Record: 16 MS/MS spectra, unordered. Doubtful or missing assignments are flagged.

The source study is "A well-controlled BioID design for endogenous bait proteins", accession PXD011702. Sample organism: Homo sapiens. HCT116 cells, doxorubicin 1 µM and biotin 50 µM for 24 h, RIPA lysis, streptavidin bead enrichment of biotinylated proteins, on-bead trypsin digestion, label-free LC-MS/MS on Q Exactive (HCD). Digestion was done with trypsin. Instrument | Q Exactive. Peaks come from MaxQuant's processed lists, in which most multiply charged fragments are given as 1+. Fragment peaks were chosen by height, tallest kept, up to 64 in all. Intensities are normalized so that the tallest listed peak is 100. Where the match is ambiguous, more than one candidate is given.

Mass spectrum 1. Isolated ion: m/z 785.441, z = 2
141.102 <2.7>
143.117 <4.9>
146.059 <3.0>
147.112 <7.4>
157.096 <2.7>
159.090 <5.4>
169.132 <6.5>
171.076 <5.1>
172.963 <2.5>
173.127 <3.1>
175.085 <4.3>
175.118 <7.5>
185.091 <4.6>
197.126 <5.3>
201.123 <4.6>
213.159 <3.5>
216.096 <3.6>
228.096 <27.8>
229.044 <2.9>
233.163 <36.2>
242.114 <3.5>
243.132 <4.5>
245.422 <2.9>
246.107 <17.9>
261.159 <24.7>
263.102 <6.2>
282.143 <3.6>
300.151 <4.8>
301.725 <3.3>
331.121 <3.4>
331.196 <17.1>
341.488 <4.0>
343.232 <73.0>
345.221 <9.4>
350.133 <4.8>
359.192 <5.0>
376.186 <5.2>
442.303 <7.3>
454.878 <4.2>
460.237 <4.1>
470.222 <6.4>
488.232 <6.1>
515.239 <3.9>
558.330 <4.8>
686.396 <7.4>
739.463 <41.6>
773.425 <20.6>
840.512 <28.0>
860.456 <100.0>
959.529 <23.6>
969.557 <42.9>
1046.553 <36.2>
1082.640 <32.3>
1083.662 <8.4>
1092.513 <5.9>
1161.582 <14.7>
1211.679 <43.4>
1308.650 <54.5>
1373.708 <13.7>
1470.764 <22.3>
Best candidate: STGLELETPSLVPVK (prob. 99%)
Modified residues: none
Source protein: Serine/threonine-protein phosphatase 1 regulatory subunit 10 (PPP1R10, Q96QC0)
Measured neutral mass: 1568.867 Da
Annotated peaks: 147.112 is y1, 171.076 is b2-H2O, 228.096 is b3-H2O, 246.107 is b3, 282.143 is int GLE-H2O, 300.151 is int GLE, 331.196 is a4, 343.232 is y3, 359.192 is b4, 442.303 is y4, 460.237 is a5, 470.222 is b5-H2O, 488.232 is b5, 739.463 is y7, 840.512 is y8, 969.557 is y9, 1082.640 is y10, 1211.679 is y11

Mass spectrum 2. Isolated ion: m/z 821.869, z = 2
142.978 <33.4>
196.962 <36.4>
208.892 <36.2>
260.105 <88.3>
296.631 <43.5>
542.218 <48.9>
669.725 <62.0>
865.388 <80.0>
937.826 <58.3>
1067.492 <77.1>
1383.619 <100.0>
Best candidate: MQSTQTTNTSNSTNK (prob. 60%)
Measured neutral mass: 1641.723 Da
Annotated peaks: 260.105 is b2, 865.388 is y8, 1067.492 is y10, 1383.619 is y13

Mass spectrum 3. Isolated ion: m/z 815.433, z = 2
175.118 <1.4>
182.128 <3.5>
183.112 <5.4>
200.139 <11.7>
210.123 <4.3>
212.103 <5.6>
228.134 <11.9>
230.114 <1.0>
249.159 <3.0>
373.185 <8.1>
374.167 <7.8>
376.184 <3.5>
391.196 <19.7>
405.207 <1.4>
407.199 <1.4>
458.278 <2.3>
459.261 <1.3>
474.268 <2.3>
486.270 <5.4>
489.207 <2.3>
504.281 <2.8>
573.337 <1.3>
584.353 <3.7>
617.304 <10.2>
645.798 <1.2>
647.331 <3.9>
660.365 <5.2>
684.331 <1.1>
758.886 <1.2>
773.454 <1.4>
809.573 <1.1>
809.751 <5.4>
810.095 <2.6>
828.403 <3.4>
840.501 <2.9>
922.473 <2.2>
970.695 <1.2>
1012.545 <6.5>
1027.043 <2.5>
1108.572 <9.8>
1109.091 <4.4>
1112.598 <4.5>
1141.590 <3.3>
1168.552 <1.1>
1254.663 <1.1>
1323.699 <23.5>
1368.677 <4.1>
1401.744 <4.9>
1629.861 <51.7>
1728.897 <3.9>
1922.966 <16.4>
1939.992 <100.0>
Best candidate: LDFLEGDQKPLAQR (prob. 90%)
Modified residues: none
Source protein: Probable rRNA-processing protein EBP2 (EBNA1BP2, Q99848)
Measured neutral mass: 1628.851 Da
Annotated peaks: 175.118 is y1, 376.184 is b3, 584.353 is y5, 758.886 is y13 2+, 840.501 is y7, 1012.545 is y9, 1141.590 is y10, 1254.663 is y11, 1401.744 is y12, 1629.861 is precursor

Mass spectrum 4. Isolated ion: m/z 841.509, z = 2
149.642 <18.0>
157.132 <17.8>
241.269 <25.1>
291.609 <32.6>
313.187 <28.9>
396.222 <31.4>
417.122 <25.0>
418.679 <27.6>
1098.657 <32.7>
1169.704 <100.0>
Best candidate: ALQTVAQLILELIEK (prob. 60%)
Measured neutral mass: 1681.003 Da
Annotated peaks: 157.132 is a2, 313.187 is b3, 396.222 is b4-H2O, 1098.657 is y9, 1169.704 is y10

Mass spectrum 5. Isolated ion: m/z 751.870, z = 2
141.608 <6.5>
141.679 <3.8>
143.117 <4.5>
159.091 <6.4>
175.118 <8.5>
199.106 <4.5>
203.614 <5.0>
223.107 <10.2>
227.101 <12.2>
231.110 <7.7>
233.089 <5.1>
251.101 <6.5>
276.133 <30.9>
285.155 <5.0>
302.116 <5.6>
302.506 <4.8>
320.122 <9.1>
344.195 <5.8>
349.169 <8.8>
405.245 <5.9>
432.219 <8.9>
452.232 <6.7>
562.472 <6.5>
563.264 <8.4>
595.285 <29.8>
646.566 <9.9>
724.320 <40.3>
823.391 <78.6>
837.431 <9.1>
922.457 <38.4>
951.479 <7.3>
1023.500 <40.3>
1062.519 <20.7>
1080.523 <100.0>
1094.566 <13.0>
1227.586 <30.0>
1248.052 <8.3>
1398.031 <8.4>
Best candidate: AGFFGTVVEYGAER (prob. 99%)
Modified residues: none
Source protein: DnaJ homolog subfamily C member 11 (DNAJC11, Q9NVH1)
Measured neutral mass: 1501.725 Da
Annotated peaks: 175.118 is y1, 276.133 is b3, 432.219 is y4, 563.264 is b6-H2O, 595.285 is y5, 724.320 is y6, 823.391 is y7, 922.457 is y8, 1023.500 is y9, 1062.519 is y10-H2O, 1080.523 is y10, 1227.586 is y11

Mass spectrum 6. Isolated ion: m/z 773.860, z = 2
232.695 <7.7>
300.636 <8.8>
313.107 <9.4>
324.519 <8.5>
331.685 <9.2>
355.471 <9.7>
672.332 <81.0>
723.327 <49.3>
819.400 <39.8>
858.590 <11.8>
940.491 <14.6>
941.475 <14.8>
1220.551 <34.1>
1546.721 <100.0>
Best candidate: TPQDSQAFPEAAER (prob. 90%)
Modified residues: none
Source protein: TBC1 domain family member 8 (TBC1D8, O95759)
Measured neutral mass: 1545.705 Da
Annotated peaks: 672.332 is y6, 723.327 is y13 2+, 819.400 is y7, 1220.551 is y11, 1546.721 is precursor

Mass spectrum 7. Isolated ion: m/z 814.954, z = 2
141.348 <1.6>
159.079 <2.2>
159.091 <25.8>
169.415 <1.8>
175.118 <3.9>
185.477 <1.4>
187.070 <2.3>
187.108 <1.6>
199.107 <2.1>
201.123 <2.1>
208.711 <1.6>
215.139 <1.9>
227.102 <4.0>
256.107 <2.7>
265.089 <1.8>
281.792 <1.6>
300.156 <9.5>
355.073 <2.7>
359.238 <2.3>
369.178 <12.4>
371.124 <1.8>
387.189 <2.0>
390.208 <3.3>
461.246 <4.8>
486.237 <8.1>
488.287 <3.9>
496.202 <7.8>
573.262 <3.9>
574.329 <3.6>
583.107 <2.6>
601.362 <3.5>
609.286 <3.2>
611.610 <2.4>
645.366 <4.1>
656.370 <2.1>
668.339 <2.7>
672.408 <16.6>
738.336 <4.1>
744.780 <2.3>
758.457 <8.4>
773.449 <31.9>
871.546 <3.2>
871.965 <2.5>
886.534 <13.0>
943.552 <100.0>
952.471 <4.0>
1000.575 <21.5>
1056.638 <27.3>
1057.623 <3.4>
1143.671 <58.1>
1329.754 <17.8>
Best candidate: ADIWSLGITAIELAR (prob. 99%)
Modified residues: none
Source protein: Serine/threonine-protein kinase 24 (STK24, Q9Y6E0)
Measured neutral mass: 1627.893 Da
Annotated peaks: 159.079 is a2, 159.091 is imm. W, 175.118 is y1, 187.070 is b2, 201.123 is int SL, 215.139 is int IT, 300.156 is b3, 359.238 is y3, 486.237 is b4, 488.287 is y4, 573.262 is b5, 601.362 is y5, 656.370 is y12-H2O 2+, 668.339 is b6-H2O, 672.408 is y6, 773.449 is y7, 886.534 is y8, 943.552 is y9, 1056.638 is y10, 1143.671 is y11, 1329.754 is y12

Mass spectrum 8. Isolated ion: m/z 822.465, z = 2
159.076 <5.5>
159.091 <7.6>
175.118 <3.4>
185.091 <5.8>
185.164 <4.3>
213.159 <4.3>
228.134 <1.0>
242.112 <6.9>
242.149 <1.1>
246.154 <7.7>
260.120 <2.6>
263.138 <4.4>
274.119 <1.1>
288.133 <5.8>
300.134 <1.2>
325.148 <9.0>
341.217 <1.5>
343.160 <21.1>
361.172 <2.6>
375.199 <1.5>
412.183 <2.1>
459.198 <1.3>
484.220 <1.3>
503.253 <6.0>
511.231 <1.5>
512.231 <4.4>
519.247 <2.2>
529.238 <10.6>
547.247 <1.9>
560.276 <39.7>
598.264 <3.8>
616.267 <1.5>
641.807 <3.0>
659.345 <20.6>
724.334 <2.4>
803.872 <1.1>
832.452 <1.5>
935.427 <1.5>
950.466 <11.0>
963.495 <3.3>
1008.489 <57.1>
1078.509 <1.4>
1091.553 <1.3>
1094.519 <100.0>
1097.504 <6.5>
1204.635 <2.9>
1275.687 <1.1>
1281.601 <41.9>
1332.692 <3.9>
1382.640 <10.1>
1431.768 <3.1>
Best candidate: IVVGALQMAEILMQK (prob. 90%)
Modified residues: none
Source protein: E3 ubiquitin-protein ligase TRIP12 (TRIP12, Q14669)
Measured neutral mass: 1642.915 Da
Annotated peaks: 185.164 is a2, 213.159 is b2, 832.452 is y7, 963.495 is y8, 1091.553 is y9, 1204.635 is y10, 1275.687 is y11, 1332.692 is y12, 1431.768 is y13

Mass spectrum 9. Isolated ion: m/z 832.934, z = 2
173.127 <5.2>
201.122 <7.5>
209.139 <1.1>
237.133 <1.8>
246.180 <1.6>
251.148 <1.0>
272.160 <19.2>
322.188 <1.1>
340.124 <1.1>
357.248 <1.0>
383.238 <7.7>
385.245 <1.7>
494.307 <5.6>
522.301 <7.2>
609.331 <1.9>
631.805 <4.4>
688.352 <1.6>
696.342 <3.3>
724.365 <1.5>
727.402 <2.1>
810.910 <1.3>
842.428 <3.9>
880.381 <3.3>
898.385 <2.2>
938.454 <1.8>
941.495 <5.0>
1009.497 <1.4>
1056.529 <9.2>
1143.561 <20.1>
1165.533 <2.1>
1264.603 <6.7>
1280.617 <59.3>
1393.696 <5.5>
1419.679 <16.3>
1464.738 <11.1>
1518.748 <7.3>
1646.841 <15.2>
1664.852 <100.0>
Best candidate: TVAIHSDVDASSVHVK (prob. 99%)
Modified residues: none
Source protein: Propionyl-CoA carboxylase alpha chain, mitochondrial (PCCA, P05165)
Measured neutral mass: 1663.853 Da
Annotated peaks: 173.127 is a2, 201.122 is b2, 209.139 is int VH-CO, 237.133 is int VH, 246.180 is y2, 251.148 is int IH, 272.160 is b3, 322.188 is int AIH, 340.124 is int HSD, 357.248 is a4, 383.238 is y3, 385.245 is b4, 494.307 is a5, 522.301 is b5, 609.331 is b6, 631.805 is y12-H2O 2+, 688.352 is y13-H2O 2+, 724.365 is b7, 727.402 is y7, 842.428 is y8, 938.454 is b9, 941.495 is y9, 1009.497 is b10, 1056.529 is y10, 1143.561 is y11, 1165.533 is b12-H2O, 1264.603 is b13-H2O, 1280.617 is y12, 1393.696 is y13, 1419.679 is b14, 1464.738 is y14, 1518.748 is b15, 1664.852 is precursor

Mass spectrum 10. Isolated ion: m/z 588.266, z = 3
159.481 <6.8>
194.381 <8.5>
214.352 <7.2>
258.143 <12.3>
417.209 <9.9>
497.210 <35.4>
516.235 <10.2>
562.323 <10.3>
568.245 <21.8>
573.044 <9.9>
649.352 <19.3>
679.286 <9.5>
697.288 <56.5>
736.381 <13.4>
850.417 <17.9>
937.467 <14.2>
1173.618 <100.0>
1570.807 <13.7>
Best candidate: HSAGSGAEESNSSSTVQK (prob. 90%)
Modified residues: none
Source protein: UPF0688 protein C1orf174 (C1orf174, Q8IYL3)
Measured neutral mass: 1761.776 Da
Annotated peaks: 258.143 is y2-NH3, 417.209 is y8-NH3 2+, 497.210 is b6, 562.323 is y5, 568.245 is b7, 649.352 is y6, 679.286 is b8-H2O, 697.288 is b8, 736.381 is y7, 850.417 is y8, 937.467 is y9

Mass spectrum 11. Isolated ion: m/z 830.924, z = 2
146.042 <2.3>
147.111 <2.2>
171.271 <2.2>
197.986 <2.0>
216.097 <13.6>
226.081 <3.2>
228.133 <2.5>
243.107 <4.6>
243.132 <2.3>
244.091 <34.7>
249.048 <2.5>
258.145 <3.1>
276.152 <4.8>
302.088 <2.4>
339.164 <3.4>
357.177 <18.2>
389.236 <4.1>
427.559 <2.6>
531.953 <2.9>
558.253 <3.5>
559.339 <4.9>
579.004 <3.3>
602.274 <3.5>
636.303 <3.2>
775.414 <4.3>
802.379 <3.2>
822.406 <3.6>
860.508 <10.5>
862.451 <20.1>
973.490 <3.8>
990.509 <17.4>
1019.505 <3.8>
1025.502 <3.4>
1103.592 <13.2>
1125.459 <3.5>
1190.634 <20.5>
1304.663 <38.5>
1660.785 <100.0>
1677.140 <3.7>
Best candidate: NEINSLQSSEGLLEK (prob. 99%)
Modified residues: none
Source protein: Mediator of RNA polymerase II transcription subunit 17 (MED17, Q9NVC6)
Measured neutral mass: 1659.833 Da
Annotated peaks: 147.111 is y1, 216.097 is a2, 226.081 is b2-H2O, 228.133 is int IN, 243.132 is int EI, 244.091 is b2, 258.145 is y2-H2O, 276.152 is y2, 339.164 is b3-H2O, 357.177 is b3, 389.236 is y3, 558.253 is b5, 559.339 is y5, 775.414 is y7, 822.406 is precursor-NH3 2+, 862.451 is y8, 973.490 is y9-NH3, 990.509 is y9, 1103.592 is y10, 1190.634 is y11, 1304.663 is y12

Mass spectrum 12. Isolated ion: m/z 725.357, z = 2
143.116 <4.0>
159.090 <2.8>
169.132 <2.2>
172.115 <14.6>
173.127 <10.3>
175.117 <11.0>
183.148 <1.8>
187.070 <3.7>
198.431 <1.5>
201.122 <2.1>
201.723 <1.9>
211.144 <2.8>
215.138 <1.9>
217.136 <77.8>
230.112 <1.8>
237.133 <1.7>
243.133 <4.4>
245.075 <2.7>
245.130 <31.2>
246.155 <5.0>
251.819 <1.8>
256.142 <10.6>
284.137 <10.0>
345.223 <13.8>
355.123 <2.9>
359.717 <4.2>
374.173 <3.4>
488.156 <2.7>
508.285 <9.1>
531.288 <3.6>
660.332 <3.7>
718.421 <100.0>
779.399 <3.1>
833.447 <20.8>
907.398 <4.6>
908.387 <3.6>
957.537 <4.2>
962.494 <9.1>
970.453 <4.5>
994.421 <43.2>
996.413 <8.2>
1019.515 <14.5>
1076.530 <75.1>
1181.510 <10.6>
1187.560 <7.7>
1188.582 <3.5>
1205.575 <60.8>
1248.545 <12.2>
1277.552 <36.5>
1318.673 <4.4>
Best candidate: MLEGGEDPLYVAR (prob. 99%)
Modified residues: none
Source protein: ATPase WRNIP1 (WRNIP1, Q96S55)
Measured neutral mass: 1448.699 Da
Annotated peaks: 175.117 is y1, 183.148 is int PL-CO, 187.070 is int EG, 211.144 is int PL, 215.138 is int LE-CO, 217.136 is a2, 243.133 is int LE, 245.075 is int ED, 245.130 is b2, 246.155 is y2, 345.223 is y3, 359.717 is y6 2+, 374.173 is b3, 508.285 is y4, 718.421 is y6, 833.447 is y7, 962.494 is y8, 1019.515 is y9, 1076.530 is y10, 1187.560 is y11-H2O, 1205.575 is y11

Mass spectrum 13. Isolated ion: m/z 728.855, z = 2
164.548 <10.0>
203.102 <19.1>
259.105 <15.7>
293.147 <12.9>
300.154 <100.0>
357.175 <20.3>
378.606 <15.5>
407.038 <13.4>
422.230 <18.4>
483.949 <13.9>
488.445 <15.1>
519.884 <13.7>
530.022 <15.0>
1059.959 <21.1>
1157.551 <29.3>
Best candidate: KQPGGQSSTASAGPPS (prob. 60%)
Measured neutral mass: 1455.695 Da
Annotated peaks: 203.102 is y2, 300.154 is y3, 357.175 is y4, 1157.551 is b13

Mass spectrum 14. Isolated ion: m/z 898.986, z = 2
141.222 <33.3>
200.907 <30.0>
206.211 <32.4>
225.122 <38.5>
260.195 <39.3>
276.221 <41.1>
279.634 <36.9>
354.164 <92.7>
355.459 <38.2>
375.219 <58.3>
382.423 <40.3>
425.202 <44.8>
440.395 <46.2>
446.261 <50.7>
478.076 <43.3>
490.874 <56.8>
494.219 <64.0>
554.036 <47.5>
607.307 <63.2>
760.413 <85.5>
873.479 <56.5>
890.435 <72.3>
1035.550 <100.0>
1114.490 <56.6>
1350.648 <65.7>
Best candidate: [-17.0265]-QLEASLDALLSQVADLK (prob. 90%)
Modified residues: cyclisation to pyroglutamate on the N-terminus
Source protein: Mediator of RNA polymerase II transcription subunit 8 (MED8, Q96G25)
Measured neutral mass: 1795.957 Da
Annotated peaks: 225.122 is b2, 260.195 is y2, 354.164 is b3, 375.219 is y3, 425.202 is b4, 446.261 is y4, 494.219 is b5-H2O, 607.307 is b6-H2O, 760.413 is y7

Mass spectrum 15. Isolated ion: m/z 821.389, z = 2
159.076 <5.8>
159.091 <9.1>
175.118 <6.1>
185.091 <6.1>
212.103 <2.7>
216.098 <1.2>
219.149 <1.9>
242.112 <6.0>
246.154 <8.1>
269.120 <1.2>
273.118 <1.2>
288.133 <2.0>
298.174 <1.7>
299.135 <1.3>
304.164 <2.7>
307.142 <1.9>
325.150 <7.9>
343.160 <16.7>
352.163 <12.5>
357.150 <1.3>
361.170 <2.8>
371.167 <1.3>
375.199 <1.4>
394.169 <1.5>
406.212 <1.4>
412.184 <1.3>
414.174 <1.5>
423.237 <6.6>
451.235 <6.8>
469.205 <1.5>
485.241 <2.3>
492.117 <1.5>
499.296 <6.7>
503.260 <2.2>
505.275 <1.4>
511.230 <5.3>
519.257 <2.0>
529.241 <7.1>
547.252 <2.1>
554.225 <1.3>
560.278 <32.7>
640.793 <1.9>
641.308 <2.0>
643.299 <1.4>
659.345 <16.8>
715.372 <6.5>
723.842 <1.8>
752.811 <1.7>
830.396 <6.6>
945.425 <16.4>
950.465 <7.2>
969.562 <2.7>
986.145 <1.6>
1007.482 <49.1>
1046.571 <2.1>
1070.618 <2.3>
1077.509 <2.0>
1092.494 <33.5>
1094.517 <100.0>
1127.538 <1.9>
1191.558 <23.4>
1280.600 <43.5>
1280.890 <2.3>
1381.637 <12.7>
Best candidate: unknown
Measured neutral mass: 1640.763 Da

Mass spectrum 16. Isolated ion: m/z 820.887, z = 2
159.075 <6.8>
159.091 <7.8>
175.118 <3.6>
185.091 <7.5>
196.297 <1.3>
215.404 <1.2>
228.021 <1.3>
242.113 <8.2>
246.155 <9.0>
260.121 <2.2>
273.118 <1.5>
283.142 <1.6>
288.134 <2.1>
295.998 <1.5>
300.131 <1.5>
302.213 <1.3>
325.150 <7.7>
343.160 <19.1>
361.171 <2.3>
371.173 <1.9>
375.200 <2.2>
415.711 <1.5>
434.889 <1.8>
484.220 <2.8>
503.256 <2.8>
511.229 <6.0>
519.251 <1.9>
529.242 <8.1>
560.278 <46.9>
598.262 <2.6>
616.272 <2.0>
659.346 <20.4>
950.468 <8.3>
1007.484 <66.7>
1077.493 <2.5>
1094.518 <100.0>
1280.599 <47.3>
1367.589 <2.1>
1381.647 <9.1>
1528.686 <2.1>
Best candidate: no peptide assigned
Measured neutral mass: 1639.759 Da